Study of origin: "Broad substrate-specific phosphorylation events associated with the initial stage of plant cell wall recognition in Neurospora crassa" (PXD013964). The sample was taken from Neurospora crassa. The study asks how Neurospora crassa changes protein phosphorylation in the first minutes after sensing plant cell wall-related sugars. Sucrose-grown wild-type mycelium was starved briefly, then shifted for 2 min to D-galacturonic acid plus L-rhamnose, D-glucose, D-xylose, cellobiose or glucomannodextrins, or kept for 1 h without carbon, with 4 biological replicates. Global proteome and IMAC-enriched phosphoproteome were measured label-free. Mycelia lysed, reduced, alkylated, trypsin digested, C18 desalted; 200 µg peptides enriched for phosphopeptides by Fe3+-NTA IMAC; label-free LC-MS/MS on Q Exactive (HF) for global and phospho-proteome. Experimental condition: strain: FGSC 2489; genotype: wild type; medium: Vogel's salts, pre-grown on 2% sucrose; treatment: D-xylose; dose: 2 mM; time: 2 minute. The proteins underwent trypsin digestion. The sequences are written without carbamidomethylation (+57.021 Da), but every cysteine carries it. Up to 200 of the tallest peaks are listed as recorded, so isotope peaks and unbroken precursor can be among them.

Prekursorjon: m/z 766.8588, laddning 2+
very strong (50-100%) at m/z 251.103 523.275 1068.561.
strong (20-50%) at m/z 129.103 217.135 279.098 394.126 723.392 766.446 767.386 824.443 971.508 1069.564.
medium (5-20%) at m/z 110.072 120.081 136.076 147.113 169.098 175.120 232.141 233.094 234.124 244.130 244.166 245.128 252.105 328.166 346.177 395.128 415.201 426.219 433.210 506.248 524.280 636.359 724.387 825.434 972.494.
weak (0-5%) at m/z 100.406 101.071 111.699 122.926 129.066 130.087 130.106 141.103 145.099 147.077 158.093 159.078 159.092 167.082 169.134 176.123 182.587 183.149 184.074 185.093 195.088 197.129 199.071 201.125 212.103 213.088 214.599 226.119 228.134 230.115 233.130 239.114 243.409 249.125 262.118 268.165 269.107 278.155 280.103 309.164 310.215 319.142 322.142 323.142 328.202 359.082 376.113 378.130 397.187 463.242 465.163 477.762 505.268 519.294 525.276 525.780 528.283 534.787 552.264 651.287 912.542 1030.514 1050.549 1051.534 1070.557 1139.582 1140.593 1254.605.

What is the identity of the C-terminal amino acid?
Arginine (R)

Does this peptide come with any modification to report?
None to report.

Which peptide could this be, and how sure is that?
{"DYDAPFTSIPGHGR": "99%"}

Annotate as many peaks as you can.
110.072 (imm. H); 120.081 (imm. F); 136.076 (imm. Y); 141.103 (internal-AP-28); 158.093 (y1-17); 169.098 (internal-AP); 175.120 (y1); 176.123 (y1 M+1); 195.088 (internal-GH); 201.125 (internal-SI); 217.135 (internal-PF-28); 232.141 (y2); 245.128 (internal-PF); 249.125 (internal-FT); 251.103 (a2); 252.105 (a2 M+1); 268.165 (internal-IPG); 279.098 (b2); 280.103 (b2 M+1); 328.166 (internal-PFT-18); 346.177 (internal-PFT); 376.113 (b3-18); 394.126 (b3); 395.128 (b3 M+1); 426.219 (y4); 433.210 (internal-PFTS); 465.163 (b4); 506.248 (y5-17); 523.275 (y5); 524.280 (y5 M+1); 525.780 (y10-18^2); 534.787 (y10^2); 636.359 (y6); 723.392 (y7); 824.443 (y8); 971.508 (y9); 1050.549 (y10-18); 1051.534 (y10-17); 1068.561 (y10); 1069.564 (y10 M+1)